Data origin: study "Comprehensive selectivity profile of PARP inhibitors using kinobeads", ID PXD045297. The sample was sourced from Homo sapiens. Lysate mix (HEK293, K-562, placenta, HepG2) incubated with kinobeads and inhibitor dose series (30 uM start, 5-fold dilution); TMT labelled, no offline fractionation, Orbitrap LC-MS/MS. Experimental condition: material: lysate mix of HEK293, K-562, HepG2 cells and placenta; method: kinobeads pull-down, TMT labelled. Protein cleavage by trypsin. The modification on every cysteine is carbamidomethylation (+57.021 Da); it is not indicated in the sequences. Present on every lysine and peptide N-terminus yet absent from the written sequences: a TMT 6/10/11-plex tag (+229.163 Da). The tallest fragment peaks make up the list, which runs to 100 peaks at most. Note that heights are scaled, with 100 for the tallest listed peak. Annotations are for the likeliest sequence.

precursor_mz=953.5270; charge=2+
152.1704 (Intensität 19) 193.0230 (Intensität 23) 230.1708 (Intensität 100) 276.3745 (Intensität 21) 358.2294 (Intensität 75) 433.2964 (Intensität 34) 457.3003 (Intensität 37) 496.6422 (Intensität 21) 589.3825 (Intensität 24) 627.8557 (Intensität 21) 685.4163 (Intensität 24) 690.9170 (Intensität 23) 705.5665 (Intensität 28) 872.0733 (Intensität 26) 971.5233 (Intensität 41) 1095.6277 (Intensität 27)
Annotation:
* 433.2964 = y2
* 589.3825 = y4
* 358.2294 = b1
* 457.3003 = b2
* 685.4163 = b4
* 230.1708 = tag ion
Assignment: QVVESVGNQM(ox)GVGK - fairly confident
PTMs: oxidation on M10 | Calculated monoisotopic mass: 1905.0395 Da | Precursor mass error: -0.0 ppm | Matched intensity: 54% | Bond coverage: 5 of 13 | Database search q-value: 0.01 | From protein: Serine/threonine-protein kinase RIO2 (RIOK2, Q9BVS4) | Organism: Homo sapiens | Measured neutral mass: 1905.039 Da